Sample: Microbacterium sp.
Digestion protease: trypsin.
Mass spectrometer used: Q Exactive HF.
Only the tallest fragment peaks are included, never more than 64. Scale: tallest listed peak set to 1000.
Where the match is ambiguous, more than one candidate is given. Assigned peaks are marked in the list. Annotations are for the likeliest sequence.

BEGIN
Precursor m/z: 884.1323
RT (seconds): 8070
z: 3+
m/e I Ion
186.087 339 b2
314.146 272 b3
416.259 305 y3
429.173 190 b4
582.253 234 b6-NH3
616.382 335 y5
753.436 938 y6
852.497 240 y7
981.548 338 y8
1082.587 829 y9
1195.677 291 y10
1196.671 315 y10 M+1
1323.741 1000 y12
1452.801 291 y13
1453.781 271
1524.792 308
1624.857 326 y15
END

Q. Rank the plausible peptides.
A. NAQDGISVIQTAEGALTEVHSILQR
Posterior probability: 99%

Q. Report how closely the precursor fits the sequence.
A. The calculated m/z comes out at 884.1313, for an error of +1.1 ppm.